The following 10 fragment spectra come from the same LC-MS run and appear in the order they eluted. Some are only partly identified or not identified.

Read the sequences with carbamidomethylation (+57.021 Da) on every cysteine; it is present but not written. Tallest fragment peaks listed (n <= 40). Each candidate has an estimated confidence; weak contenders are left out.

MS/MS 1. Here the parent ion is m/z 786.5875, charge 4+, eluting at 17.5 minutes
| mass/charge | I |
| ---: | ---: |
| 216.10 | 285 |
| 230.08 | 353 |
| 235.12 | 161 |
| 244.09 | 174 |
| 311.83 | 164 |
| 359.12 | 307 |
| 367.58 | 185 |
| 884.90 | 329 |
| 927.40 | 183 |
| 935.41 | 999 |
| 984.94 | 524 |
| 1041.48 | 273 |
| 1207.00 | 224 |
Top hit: NDEENEDSQLVTNEGSDKDASTKDENMK isolated at M+1
Probability correct: 0.45
Other contenders: NDEEN(deam)EDSQLVTNEGSDKDASTKDENMK - 0.10
The 1 Da shift has two readings: isotope or deamidation.
Measured neutral mass: 3142.321 Da (M+1 peak)
Assignments (top candidate):
| m/z | ion |
|---|---|
| 216.10 | internal-SQ |
| 230.08 | b2 |
| 244.09 | internal-EN |
| 359.12 | b3 |
| 884.90 | y16^2 |
| 935.41 | y17^2 |
| 984.94 | y18^2 |
| 1041.48 | y19^2 |

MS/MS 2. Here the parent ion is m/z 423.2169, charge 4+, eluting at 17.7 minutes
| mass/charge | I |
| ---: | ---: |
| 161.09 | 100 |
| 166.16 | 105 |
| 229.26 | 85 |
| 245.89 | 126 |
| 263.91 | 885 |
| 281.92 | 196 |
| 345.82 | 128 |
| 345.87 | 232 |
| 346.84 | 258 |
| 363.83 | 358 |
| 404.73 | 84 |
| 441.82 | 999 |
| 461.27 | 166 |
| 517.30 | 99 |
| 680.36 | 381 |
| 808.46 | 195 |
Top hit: STQHAEDIKYEQLK
Probability correct: 0.90
Other contenders: none
Modifications: none | Calculated mass: 1688.8370 Da | Mass error: +0.9 ppm | Measured neutral mass: 1688.838 Da
Assignments:
| m/z | ion |
|---|---|
| 161.09 | a2 |
| 404.73 | y6^2 |
| 461.27 | y7^2 |
| 517.30 | y4 |
| 680.36 | y5 |
| 808.46 | y6 |

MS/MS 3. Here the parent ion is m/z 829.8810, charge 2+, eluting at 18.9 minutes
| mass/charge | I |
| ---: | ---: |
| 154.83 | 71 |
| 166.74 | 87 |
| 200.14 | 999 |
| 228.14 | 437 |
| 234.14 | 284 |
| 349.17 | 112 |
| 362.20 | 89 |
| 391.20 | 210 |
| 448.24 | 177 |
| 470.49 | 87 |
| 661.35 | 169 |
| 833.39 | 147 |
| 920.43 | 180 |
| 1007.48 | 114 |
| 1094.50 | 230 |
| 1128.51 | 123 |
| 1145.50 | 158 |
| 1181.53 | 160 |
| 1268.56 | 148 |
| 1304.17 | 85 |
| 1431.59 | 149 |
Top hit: NIYSSSSSGN(deam)NVVDSK
Probability correct: 0.90
Other contenders: NIYSSSSSGNN(deam)VVDSK - 0.05
The peaks do not settle the modification site.
Modifications: deamidation on N10 | Calculated mass: 1657.7431 Da | Mass error: +2.6 ppm | Measured neutral mass: 1657.747 Da
Assignments (top candidate):
| m/z | ion |
|---|---|
| 200.14 | a2 |
| 228.14 | b2 |
| 234.14 | y2 |
| 349.17 | y3 |
| 391.20 | b3 |
| 448.24 | y4 |
| 661.35 | y6 |
| 833.39 | y8 |
| 920.43 | y9 |
| 1094.50 | y11 |
| 1181.53 | y12 |
| 1268.56 | y13 |

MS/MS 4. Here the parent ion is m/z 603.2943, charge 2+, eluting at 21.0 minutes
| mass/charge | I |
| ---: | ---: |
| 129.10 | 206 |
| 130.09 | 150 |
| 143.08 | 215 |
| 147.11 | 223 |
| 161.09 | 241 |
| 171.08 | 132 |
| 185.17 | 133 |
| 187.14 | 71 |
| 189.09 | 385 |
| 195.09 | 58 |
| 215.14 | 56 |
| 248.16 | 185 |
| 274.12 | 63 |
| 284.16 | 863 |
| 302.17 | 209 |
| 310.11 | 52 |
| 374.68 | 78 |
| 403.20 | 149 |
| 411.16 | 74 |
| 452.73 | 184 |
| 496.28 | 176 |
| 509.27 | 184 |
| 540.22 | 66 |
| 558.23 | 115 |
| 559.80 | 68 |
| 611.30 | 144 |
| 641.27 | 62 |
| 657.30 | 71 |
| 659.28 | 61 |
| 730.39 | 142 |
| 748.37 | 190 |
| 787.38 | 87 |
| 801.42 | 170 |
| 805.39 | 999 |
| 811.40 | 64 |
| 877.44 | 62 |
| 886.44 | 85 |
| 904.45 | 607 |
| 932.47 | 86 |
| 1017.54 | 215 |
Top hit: AAMMAAQDVAAR
Probability correct: 0.80
Other contenders: none
Measured neutral mass: 1204.574 Da
Assignments:
| m/z | ion |
|---|---|
| 143.08 | b2 |
| 274.12 | b3 |
| 730.39 | y7 |
| 801.42 | y8 |
| 932.47 | y9 |

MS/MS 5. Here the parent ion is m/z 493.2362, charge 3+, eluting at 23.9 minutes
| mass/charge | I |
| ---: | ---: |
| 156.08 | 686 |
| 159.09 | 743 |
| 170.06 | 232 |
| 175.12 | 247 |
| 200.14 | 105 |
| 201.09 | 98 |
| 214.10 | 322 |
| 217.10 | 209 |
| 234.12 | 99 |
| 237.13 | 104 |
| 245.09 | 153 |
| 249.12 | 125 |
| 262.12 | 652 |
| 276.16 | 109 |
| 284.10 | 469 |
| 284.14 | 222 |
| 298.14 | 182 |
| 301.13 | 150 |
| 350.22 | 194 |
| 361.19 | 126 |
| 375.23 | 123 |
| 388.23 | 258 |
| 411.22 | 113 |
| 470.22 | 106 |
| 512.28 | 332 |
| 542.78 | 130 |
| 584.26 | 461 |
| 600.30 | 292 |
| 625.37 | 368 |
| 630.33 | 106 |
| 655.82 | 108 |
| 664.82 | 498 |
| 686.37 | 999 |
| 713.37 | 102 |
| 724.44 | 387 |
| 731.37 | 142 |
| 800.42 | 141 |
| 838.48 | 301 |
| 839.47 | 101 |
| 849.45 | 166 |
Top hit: KIICDTYGGWGAH
Probability correct: 0.99
Other contenders: none
Modifications: only the fixed ones | Calculated mass: 1476.6820 Da | Mass error: +3.2 ppm | Measured neutral mass: 1476.687 Da
Assignments:
| m/z | ion |
|---|---|
| 156.08 | y1 |
| 159.09 | imm. W |
| 284.14 | y3 |
| 301.13 | internal-GGW |
| 470.22 | y4 |
| 584.26 | y6 |
| 630.33 | b5 |
| 713.37 | b6-H2O |
| 731.37 | b6 |

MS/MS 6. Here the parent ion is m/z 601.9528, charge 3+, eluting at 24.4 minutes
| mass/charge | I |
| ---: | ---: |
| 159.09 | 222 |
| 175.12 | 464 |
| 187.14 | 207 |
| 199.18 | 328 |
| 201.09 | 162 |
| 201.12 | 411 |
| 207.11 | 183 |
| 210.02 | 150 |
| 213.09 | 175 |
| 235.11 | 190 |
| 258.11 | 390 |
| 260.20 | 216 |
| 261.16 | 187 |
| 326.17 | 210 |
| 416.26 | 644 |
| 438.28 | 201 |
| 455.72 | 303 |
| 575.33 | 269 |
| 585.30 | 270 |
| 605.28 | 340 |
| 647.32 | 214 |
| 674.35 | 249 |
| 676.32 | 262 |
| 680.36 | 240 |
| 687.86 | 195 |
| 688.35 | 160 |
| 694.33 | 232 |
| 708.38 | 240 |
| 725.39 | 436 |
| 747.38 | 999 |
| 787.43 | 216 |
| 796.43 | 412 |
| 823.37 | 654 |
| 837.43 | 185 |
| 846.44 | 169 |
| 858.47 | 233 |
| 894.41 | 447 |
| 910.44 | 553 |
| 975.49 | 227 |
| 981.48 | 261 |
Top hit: RLS(ph)VSAEAYGDWNKK
Probability correct: 0.85
Other contenders: none
Modifications: phosphorylation on S3 | Calculated mass: 1802.8353 Da | Mass error: +0.7 ppm | Measured neutral mass: 1802.837 Da
Assignments:
| m/z | ion |
|---|---|
| 159.09 | imm. W |
| 201.09 | internal-AE |
| 207.11 | internal-AY-CO |
| 235.11 | internal-AY |
| 438.28 | b4-H3PO4 |
| 455.72 | y7^2 |
| 575.33 | y4 |
| 605.28 | b5-H2O |
| 676.32 | b6-H2O |
| 694.33 | b6 |
| 725.39 | b7-H3PO4 |
| 747.38 | y6 |
| 796.43 | b8-H3PO4 |
| 823.37 | b7 |
| 894.41 | b8 |
| 910.44 | y7 |
| 981.48 | y8 |

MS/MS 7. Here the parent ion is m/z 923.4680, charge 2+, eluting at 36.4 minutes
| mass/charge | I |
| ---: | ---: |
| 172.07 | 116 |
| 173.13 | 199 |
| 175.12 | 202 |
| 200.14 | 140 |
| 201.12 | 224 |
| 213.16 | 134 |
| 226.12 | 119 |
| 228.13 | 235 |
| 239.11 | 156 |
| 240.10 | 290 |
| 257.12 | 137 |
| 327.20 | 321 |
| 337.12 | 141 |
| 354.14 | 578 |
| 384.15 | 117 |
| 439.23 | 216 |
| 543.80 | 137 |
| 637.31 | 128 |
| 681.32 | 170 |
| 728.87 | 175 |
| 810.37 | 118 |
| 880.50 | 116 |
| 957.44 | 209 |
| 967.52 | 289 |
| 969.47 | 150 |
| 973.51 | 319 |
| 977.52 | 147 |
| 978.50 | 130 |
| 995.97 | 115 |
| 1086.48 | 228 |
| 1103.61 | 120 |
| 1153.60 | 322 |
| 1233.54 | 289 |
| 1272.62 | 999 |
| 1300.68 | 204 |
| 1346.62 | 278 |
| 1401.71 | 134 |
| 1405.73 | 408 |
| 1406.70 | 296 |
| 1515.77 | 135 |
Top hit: SLENTFWSSQIIYTR isolated at M+1
Probability correct: 0.99
Other contenders: none
Modifications: none | Calculated mass: 1843.9105 Da | Measured neutral mass: 1844.921 Da (M+1 peak)
Assignments:
| m/z | ion |
|---|---|
| 173.13 | a2 |
| 175.12 | y1 |
| 201.12 | b2 |
| 439.23 | y3 |
| 880.50 | y7 |
| 967.52 | y8 |
| 1153.60 | y9 |
| 1300.68 | y10 |
| 1401.71 | y11 |
| 1406.70 | b12 |
| 1515.77 | y12 |

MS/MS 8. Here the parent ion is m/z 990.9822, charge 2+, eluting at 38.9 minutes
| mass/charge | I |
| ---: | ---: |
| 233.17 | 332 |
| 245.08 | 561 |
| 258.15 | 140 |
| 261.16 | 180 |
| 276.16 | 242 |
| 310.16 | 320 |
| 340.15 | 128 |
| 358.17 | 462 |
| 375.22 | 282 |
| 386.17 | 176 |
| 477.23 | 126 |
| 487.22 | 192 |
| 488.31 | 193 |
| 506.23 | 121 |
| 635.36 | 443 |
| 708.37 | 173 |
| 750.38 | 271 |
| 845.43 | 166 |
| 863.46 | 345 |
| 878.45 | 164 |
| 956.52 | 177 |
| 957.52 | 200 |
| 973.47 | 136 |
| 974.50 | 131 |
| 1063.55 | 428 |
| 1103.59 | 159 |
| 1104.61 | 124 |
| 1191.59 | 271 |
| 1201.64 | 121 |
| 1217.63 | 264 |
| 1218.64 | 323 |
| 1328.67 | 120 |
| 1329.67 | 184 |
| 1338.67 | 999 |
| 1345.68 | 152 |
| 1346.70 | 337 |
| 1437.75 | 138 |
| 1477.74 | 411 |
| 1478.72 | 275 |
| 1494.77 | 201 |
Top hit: EDLFMQNFNK(bio)IVEK
Probability correct: 0.90
Other contenders: none
Modifications: biotinylation on K10 | Calculated mass: 1979.9485 Da | Mass error: +0.7 ppm | Measured neutral mass: 1979.950 Da
Assignments:
| m/z | ion |
|---|---|
| 245.08 | b2 |
| 258.15 | y2-H2O |
| 276.16 | y2 |
| 340.15 | b3-H2O |
| 358.17 | b3 |
| 375.22 | y3 |
| 487.22 | b4-H2O |
| 488.31 | y4 |
| 956.52 | y6 |
| 957.52 | y6 isotope |
| 1103.59 | y7 |
| 1217.63 | y8 |
| 1218.64 | y8 isotope |
| 1328.67 | y9-NH3 |
| 1329.67 | y9-NH3 isotope |
| 1345.68 | y9 |

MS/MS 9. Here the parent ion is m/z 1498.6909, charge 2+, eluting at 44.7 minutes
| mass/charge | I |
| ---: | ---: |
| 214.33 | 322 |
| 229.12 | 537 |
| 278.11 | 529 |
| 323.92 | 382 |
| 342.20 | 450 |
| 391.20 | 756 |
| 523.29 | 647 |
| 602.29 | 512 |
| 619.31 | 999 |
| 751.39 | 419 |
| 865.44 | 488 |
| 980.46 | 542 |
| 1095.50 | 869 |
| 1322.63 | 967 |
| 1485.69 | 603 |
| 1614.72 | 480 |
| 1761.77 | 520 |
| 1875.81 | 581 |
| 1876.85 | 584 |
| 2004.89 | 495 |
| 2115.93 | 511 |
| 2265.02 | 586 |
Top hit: IDLYNLMQENFEYNIDDNIDNYVK isolated at M+1
Probability correct: 0.98
Other contenders: none
Modifications: none | Calculated mass: 2994.3593 Da | Measured neutral mass: 2995.367 Da (M+1 peak)
Assignments:
| m/z | ion |
|---|---|
| 229.12 | b2 |
| 278.11 | internal-YN |
| 342.20 | b3 |
| 391.20 | internal-LYN |
| 523.29 | y4 |
| 602.29 | b5-NH3 |
| 619.31 | b5 |
| 751.39 | y6 |
| 865.44 | y7 |
| 980.46 | y8 |
| 1095.50 | y9 |
| 1322.63 | y11 |
| 1485.69 | y12 |
| 1614.72 | y13 |
| 1761.77 | y14 |
| 1875.81 | y15 |
| 2004.89 | y16 |
| 2115.93 | y17-NH3 |

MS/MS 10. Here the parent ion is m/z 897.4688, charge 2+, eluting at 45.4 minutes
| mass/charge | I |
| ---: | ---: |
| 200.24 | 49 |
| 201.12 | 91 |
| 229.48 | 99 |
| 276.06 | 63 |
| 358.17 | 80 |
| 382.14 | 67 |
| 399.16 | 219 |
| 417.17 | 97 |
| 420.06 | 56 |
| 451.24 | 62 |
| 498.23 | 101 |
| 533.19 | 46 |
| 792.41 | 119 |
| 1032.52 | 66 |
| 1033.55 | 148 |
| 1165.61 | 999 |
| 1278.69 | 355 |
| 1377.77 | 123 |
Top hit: SNNTVLPYLPMLFER
Probability correct: 0.90
Other contenders: none
Modifications: none | Calculated mass: 1792.9182 Da | Mass error: +2.7 ppm | Measured neutral mass: 1792.923 Da
Assignments:
| m/z | ion |
|---|---|
| 201.12 | internal-TV |
| 399.16 | b4-H2O |
| 417.17 | b4 |
| 451.24 | y3 |
| 498.23 | b5-H2O |
| 792.41 | y6 |
| 1165.61 | y9 |
| 1278.69 | y10 |
| 1377.77 | y11 |

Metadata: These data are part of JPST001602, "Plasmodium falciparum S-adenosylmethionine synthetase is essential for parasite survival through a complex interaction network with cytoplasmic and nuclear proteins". Enzyme used for proteolysis: trypsin. The peptide ions were fragmented by HCD.